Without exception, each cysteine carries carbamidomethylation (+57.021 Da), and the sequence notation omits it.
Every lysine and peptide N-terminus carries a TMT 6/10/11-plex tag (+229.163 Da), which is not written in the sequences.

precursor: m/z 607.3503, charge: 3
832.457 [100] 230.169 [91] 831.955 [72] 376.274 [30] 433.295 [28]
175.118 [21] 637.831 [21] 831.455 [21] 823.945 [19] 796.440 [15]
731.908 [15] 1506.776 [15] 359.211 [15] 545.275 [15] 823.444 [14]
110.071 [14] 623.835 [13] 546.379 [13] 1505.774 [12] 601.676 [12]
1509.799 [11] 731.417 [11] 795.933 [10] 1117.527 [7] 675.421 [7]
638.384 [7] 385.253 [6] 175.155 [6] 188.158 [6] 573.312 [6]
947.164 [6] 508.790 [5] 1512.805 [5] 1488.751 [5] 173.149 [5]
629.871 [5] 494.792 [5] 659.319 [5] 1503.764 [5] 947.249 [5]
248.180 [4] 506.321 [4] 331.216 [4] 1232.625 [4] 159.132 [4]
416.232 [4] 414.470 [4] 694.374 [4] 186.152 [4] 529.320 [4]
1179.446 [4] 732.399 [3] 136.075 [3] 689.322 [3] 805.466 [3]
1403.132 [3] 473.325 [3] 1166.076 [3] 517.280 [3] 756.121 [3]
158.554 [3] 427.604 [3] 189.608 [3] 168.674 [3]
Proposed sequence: EGENKEEIGK
Match confidence: confident
Formula: C70[13C]12H137N16[15N]3O26
Calculated monoisotopic mass: 1819.0296 Da
Precursor mass error: -0.3 ppm
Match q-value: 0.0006
Species: Chlamydomonas reinhardtii
Residues whose order the peaks leave open: none
Marked peaks:
- 230.169: intact tag
- 331.216: a1
- 359.211: b1
- 376.274: y1
- 416.232: b2
- 433.295: y2
- 508.790: b5^2+
- 517.280: a3
- 545.275: b3
- 546.379: y3
- 573.312: b6^2+
- 601.676: p-17^3+
- 629.871: y7-17^2+
- 637.831: b7^2+
- 638.384: y7^2+
- 659.319: b4
- 675.421: y4
- 694.374: b8^2+
- 731.417: y9^2+

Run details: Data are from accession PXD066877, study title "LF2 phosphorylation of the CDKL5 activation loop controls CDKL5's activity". The origin of the sample is Chlamydomonas reinhardtii. Recorded for this sample: method: TMT 6-plex, Q Exactive Plus. The digestion used trypsin. Fragmentation was done with HCD.